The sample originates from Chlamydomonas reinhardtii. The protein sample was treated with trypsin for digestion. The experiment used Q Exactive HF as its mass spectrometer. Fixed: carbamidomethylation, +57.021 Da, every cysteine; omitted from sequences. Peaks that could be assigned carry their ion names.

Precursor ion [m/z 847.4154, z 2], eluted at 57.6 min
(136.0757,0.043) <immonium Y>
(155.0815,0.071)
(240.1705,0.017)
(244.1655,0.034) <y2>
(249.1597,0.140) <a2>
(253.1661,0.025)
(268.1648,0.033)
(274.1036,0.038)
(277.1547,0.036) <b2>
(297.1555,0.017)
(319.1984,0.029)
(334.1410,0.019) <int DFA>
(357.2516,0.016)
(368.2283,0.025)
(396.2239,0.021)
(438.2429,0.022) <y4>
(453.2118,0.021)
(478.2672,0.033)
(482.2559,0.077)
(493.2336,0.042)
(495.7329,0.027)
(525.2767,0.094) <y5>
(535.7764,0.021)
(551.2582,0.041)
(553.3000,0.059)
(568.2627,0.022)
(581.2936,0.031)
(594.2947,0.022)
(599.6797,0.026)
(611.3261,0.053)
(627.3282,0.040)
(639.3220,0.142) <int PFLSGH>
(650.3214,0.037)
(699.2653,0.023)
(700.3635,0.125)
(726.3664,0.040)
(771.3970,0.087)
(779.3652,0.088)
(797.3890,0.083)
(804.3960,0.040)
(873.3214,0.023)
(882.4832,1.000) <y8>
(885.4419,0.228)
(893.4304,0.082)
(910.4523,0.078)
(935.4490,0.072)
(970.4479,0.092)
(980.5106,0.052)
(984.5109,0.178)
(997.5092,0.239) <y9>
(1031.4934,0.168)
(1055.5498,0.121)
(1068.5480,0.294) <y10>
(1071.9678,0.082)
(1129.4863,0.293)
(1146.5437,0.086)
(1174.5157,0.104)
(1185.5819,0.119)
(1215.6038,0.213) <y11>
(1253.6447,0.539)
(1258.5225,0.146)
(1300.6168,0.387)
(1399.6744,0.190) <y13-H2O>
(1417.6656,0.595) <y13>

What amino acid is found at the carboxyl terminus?
That is lysine (K).

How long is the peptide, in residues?
Length: 15 residues.

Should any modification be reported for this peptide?
No modification to report.

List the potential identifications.
YISDFADPFLSGHPK [very high]

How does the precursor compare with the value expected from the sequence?
Since the calculated m/z is 847.4147, the error works out to +0.9 ppm.

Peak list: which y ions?
y2, y4, y5, y8, y9, y10, y11 and y13.

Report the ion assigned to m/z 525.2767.
The signal at m/z 525.2767 corresponds to y5, namely the last 5 residues (SGHPK), charge 1+.